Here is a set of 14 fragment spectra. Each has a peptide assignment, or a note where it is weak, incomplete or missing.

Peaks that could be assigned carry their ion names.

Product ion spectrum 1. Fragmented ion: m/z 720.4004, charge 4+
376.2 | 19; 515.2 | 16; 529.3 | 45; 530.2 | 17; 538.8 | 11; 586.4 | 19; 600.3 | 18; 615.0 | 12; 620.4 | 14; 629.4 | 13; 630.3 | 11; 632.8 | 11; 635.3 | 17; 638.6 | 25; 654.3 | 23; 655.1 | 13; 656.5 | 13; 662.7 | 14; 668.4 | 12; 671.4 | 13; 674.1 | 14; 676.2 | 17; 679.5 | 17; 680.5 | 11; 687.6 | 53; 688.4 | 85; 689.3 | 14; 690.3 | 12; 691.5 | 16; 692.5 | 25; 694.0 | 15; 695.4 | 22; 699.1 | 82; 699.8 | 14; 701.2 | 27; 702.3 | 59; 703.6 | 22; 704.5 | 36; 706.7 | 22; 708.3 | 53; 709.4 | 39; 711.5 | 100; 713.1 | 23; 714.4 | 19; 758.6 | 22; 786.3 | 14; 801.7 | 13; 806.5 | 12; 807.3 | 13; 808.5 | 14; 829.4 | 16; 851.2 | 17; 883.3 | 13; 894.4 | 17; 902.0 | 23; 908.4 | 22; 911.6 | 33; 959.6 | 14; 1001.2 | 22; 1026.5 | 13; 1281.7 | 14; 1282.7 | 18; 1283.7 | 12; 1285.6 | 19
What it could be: none found

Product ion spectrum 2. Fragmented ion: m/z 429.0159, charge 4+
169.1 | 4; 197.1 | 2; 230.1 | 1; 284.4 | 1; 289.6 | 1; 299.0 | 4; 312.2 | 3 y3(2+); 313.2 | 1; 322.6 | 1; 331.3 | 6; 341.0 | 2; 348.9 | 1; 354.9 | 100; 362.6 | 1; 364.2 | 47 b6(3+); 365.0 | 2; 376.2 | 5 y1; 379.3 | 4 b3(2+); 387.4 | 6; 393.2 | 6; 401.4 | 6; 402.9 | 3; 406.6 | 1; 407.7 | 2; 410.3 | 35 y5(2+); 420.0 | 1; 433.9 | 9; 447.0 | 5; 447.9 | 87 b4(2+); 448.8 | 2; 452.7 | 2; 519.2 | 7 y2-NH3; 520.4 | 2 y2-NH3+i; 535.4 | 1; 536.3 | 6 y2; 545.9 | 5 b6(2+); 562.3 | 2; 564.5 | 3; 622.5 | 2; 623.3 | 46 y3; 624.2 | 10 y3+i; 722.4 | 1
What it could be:
1. (tmt)-LGK(tmt)HPVSC(cam)K(tmt) 0.99
Modifications: a TMT 6/10/11-plex tag on the N-terminus, a TMT 6/10/11-plex tag on K3, carbamidomethylation on C8 and a TMT 6/10/11-plex tag on K9
Precursor mass error: -1.8 ppm
Termini: one end was not made by the enzyme
Residues the ladder does not order: L1-K3, P5-V6

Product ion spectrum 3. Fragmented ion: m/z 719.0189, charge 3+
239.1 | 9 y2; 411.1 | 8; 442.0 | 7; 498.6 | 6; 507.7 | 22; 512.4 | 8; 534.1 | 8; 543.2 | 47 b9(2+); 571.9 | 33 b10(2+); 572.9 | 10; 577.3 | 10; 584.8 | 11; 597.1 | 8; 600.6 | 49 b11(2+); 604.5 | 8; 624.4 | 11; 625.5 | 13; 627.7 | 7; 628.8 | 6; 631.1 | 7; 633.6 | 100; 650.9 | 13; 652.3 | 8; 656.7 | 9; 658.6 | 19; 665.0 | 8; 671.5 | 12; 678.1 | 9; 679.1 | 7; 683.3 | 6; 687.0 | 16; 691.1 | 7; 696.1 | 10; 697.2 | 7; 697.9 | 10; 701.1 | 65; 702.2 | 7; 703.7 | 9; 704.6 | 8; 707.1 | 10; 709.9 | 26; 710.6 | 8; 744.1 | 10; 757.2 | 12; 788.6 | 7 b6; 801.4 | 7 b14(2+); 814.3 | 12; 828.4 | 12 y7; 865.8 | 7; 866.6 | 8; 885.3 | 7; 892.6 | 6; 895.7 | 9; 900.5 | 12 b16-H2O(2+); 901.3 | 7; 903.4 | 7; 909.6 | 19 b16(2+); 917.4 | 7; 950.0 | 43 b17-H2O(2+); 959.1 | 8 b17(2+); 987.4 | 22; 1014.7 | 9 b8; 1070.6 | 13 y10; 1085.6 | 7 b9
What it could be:
1. (tmt)-SSPSLSILAGGQC(cam)NESVGY 0.90
Modifications: a TMT 6/10/11-plex tag on the N-terminus and carbamidomethylation on C13
Precursor mass error: -5.4 ppm
Termini: one end was not made by the enzyme
Residues the ladder does not order: S1-S6, C13-N14, E15-S16, G18-Y19

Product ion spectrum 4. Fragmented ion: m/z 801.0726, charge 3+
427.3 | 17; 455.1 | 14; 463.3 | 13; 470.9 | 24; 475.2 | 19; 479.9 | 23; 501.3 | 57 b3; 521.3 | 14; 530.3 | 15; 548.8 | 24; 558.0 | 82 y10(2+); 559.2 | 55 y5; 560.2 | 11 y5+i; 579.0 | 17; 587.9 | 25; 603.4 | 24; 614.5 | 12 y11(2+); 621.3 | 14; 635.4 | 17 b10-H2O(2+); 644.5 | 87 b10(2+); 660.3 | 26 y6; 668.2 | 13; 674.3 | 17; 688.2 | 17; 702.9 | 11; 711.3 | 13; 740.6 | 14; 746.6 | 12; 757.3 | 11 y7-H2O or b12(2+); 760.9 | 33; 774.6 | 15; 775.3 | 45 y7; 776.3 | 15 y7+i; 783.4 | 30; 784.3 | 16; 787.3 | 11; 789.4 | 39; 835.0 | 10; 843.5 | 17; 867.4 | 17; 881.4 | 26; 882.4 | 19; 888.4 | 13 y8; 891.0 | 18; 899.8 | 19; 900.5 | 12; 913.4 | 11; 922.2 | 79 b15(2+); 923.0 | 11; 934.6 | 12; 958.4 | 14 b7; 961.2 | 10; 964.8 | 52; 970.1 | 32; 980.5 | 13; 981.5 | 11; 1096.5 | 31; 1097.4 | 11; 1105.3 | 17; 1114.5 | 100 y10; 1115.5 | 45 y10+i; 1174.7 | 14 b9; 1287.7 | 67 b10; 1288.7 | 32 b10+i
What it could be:
1. (tmt)-ASIPQTMTDLPELDTPESAR 0.90
Modifications: a TMT 6/10/11-plex tag on the N-terminus
Precursor mass error: -3.6 ppm
Termini: one end was not made by the enzyme
Residues the ladder does not order: A1-I3, P4-M7, T8-D9, P11-E12, P16-R20

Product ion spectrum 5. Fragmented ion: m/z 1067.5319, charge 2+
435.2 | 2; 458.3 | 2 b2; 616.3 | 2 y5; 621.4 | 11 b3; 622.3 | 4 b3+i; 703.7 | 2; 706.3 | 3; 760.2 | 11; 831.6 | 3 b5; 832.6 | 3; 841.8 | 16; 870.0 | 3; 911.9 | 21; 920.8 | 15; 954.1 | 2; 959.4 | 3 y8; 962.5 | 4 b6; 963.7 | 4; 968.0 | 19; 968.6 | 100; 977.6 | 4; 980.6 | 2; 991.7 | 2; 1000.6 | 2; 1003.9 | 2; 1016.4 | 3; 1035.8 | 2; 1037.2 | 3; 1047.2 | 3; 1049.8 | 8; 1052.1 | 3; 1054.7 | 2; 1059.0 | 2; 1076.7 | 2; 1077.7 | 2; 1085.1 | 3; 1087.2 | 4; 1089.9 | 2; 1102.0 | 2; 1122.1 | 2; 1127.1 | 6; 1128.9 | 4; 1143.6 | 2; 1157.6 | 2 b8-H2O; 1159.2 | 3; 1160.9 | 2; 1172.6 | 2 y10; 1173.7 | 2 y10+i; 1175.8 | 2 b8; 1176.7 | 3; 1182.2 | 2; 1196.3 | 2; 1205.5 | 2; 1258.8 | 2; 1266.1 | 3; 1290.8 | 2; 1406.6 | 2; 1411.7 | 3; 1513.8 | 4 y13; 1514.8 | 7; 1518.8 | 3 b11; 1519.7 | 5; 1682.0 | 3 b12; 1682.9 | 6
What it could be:
1. (tmt)-DLYPLMNVDDLYGTLY 0.90
Modifications: a TMT 6/10/11-plex tag on the N-terminus
Precursor mass error: -2.4 ppm
Termini: one end was not made by the enzyme
Residues the ladder does not order: D1-L2, P4-L5, N7-V8, D9-L11, G13-Y16

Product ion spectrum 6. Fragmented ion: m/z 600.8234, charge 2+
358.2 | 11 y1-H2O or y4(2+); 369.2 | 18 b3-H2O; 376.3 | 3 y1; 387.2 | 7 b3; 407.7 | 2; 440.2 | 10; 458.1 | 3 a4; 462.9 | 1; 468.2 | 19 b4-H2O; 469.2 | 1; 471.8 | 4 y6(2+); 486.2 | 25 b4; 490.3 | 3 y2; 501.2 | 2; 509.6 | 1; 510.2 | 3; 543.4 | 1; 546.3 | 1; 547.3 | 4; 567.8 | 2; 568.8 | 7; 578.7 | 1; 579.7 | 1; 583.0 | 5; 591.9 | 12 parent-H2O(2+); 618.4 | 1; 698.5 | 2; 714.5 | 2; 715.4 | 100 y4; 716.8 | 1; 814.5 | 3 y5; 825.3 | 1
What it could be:
1. EEQVPQNK(tmt) 0.99
Modifications: a TMT 6/10/11-plex tag on K8
Precursor mass error: -2.2 ppm
Residues the ladder does not order: P5-Q6

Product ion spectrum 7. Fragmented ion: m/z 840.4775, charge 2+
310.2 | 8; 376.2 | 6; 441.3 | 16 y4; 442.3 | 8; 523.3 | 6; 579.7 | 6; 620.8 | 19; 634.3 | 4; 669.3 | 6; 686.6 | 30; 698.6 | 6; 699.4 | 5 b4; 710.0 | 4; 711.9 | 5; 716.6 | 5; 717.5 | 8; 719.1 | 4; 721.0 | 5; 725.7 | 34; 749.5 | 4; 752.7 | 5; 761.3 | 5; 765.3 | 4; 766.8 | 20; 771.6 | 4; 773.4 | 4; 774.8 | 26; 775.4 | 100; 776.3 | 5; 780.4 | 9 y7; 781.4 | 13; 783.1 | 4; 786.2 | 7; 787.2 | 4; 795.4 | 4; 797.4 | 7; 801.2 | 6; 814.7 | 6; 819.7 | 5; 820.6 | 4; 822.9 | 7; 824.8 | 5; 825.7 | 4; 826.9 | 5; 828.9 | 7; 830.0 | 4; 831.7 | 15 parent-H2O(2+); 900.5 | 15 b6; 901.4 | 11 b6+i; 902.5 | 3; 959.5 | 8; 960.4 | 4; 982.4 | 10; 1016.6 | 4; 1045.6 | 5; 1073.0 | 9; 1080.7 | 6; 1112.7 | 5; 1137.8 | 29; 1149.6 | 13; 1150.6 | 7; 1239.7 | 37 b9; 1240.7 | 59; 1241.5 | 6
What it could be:
1. (tmt)-QLIDSNPNQPLVI 0.60

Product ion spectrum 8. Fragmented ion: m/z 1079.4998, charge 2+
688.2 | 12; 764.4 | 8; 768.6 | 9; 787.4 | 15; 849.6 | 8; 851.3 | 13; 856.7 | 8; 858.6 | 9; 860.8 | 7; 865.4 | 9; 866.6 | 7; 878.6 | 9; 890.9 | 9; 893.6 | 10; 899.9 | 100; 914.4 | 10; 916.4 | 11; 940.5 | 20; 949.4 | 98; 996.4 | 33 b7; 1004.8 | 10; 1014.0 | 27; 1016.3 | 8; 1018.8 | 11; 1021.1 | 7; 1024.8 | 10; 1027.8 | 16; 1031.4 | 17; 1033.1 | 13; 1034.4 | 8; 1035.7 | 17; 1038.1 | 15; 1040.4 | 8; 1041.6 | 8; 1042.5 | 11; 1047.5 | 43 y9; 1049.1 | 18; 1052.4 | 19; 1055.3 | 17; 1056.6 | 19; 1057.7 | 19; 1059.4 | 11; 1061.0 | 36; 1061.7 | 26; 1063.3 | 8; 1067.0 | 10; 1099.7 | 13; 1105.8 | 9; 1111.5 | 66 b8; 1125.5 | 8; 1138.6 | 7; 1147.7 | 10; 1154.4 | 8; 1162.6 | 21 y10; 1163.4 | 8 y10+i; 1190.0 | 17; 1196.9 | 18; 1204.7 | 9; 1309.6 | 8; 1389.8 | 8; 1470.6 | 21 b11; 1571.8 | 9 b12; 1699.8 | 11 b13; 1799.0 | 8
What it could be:
1. (tmt)-DFSDSSQDPDFTQVVEL 0.85
Modifications: a TMT 6/10/11-plex tag on the N-terminus
Precursor mass error: -4.7 ppm
Termini: one end was not made by the enzyme
Residues the ladder does not order: D1-Q7, P9-F11, V14-L17

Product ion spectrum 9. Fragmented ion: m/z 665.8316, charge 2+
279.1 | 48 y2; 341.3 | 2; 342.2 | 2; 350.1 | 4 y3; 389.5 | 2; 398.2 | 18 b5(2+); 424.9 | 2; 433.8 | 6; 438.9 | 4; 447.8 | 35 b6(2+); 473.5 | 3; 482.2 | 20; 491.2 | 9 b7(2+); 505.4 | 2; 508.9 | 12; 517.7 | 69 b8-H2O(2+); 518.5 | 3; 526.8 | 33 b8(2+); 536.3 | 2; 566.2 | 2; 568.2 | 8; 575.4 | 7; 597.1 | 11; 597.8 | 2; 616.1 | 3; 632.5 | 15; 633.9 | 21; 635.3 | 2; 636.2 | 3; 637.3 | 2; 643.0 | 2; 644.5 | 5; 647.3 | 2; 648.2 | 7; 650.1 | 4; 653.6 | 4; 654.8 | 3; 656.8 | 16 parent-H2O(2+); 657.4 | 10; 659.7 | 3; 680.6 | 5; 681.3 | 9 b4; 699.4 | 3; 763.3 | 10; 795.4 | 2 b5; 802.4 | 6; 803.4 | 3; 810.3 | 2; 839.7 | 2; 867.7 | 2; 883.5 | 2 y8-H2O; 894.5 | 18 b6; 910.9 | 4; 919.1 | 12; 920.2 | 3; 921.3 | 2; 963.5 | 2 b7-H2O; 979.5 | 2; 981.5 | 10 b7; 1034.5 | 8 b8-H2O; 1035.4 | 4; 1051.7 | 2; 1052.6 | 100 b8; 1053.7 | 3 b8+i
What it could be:
1. (tmt)-EANHNVSAPY 0.99
Modifications: a TMT 6/10/11-plex tag on the N-terminus
Precursor mass error: -2.2 ppm
Termini: one end was not made by the enzyme
Residues the ladder does not order: E1-H4, P9-Y10

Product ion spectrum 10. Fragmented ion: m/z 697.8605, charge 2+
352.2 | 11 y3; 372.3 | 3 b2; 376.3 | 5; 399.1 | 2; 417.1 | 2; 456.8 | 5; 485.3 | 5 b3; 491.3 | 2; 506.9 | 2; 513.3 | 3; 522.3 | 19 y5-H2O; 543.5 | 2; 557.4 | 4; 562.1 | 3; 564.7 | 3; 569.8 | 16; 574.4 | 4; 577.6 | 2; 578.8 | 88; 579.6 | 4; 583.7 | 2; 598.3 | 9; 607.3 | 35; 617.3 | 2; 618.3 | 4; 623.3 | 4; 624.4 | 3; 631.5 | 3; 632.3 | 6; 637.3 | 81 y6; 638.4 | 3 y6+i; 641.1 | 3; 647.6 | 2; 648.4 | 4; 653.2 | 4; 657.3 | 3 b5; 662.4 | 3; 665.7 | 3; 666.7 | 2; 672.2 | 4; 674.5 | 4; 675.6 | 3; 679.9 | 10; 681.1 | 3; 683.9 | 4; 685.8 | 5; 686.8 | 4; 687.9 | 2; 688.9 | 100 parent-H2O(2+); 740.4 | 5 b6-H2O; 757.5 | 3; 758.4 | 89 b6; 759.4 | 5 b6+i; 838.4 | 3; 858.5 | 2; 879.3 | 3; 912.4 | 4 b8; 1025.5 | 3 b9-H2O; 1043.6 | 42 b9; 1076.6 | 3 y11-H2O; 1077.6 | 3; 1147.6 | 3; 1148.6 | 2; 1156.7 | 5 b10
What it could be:
1. (tmt)-AALDGTPGMIGY 0.99
Modifications: a TMT 6/10/11-plex tag on the N-terminus
Precursor mass error: -3.6 ppm
Termini: one end was not made by the enzyme
Residues the ladder does not order: A1-A2, D4-G5, P7-G8, G11-Y12

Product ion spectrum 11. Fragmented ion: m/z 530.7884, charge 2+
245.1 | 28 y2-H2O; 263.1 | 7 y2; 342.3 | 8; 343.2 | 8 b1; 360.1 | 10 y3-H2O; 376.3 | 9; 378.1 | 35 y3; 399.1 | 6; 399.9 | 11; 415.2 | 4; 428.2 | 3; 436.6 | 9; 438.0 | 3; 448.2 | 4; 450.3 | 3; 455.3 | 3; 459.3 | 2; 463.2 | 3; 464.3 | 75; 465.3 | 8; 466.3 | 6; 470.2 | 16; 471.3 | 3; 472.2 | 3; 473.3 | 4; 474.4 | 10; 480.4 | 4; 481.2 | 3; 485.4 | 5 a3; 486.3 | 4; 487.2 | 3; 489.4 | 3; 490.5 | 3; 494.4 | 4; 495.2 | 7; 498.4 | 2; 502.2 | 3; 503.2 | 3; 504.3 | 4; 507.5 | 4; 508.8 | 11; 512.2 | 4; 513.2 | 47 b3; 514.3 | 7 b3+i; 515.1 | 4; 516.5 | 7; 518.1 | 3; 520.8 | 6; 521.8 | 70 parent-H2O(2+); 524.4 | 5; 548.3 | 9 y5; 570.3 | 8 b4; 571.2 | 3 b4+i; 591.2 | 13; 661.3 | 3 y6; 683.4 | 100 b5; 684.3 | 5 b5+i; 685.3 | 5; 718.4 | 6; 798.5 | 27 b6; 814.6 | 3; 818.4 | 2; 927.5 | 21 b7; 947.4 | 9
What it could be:
1. (tmt)-LGLGIDED 0.99
Modifications: a TMT 6/10/11-plex tag on the N-terminus
Precursor mass error: -2.7 ppm
Termini: one end was not made by the enzyme
Residues the ladder does not order: none

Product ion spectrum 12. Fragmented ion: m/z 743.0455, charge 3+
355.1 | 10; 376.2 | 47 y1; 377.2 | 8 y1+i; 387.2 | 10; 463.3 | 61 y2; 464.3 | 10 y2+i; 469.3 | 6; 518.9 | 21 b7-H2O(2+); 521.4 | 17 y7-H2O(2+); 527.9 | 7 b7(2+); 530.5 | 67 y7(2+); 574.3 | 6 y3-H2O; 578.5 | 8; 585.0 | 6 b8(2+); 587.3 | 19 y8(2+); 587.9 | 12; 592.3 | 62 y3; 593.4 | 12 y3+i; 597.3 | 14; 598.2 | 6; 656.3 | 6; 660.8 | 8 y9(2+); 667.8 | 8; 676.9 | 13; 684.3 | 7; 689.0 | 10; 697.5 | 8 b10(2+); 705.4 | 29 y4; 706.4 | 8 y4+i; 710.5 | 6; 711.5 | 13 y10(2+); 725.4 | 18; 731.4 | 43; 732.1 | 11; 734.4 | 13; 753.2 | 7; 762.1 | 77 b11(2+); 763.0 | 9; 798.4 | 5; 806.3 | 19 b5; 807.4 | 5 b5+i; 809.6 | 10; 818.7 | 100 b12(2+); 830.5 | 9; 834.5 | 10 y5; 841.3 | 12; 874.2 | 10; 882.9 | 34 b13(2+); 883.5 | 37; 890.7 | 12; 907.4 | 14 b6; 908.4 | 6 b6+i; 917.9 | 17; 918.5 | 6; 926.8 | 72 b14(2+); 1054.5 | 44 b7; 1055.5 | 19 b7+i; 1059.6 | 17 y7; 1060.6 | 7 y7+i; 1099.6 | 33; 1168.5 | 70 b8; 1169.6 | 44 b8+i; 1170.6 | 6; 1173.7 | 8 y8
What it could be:
1. (tmt)-TSSDWTFNPQELESK(tmt) 0.99
Modifications: a TMT 6/10/11-plex tag on the N-terminus and a TMT 6/10/11-plex tag on K15
Precursor mass error: -2.8 ppm
Termini: one end was not made by the enzyme
Residues the ladder does not order: T1-W5, P9-Q10

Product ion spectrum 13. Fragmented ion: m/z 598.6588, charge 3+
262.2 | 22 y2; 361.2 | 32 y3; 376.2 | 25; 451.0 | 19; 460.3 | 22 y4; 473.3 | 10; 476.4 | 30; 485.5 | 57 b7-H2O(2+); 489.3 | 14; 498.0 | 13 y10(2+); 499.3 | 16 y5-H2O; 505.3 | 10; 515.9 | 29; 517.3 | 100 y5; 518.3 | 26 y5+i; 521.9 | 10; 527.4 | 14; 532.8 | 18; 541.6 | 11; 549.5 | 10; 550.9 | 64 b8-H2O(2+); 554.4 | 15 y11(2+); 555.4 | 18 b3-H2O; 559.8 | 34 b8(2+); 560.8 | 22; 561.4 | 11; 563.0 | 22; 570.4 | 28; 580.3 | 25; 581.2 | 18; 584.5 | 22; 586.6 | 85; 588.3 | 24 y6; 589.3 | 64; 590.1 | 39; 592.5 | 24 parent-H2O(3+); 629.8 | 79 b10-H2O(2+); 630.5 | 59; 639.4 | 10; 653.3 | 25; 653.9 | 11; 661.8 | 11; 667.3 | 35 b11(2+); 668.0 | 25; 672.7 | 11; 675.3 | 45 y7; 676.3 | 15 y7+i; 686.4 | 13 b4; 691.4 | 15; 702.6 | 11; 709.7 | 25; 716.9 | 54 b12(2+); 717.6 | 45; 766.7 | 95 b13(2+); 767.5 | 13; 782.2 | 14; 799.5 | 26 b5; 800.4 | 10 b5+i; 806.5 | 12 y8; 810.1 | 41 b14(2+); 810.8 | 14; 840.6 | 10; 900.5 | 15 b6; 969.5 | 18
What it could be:
1. (tmt)-LDDILTSMSAGVVSR as its M+1 isotope 0.99
Modifications: a TMT 6/10/11-plex tag on the N-terminus
Residues the ladder does not order: L1-I4

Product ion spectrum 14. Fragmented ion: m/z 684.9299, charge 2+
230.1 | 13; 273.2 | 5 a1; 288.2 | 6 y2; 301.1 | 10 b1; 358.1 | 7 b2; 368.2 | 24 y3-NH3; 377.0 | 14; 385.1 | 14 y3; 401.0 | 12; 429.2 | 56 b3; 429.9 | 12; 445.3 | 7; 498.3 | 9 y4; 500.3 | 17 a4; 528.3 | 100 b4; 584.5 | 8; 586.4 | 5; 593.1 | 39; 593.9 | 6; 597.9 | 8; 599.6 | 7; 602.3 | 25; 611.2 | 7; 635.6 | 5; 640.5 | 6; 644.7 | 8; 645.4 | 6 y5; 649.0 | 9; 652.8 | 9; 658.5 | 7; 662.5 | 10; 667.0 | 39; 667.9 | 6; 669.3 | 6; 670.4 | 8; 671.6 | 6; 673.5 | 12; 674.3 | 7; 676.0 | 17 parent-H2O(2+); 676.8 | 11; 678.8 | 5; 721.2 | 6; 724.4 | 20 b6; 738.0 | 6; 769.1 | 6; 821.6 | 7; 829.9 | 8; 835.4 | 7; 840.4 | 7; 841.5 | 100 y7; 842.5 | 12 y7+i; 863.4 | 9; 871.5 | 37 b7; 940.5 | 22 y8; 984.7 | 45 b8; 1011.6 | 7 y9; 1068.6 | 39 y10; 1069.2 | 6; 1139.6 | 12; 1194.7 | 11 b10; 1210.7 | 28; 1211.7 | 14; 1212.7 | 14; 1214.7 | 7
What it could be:
1. (tmt)-AGAVPVFIPLR 0.99
Modifications: a TMT 6/10/11-plex tag on the N-terminus
Precursor mass error: -2.9 ppm
Termini: one end was not made by the enzyme
Residues the ladder does not order: P5-V6

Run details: Sample: Rattus norvegicus. Rats were fed a choline-deficient L-amino acid-defined (CDAA) diet with cholesterol to induce NASH or a choline-supplemented (CSAA) control diet, and liver and plasma were profiled by TMT proteomics at 12 weeks to find fibrosis-predictive plasma biomarkers. Healthy and diseased animals were distributed equally across TMT plexes, and the results were integrated with liver RNA-Seq and histology. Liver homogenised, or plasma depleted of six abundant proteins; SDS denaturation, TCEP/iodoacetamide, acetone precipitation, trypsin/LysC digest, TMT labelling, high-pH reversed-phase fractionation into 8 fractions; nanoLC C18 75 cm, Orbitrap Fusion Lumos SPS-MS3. Experimental condition: strain: Han Wistar (RjHan:WI); time: 12 weeks on diet; diet: CDAA and CSAA animals mixed in one TMT plex. The protease used was trypsin. The mass spectrometer used was Orbitrap Fusion Lumos, with CID as the fragmentation method. MS2 resolution: low (0.5 m/z tolerance).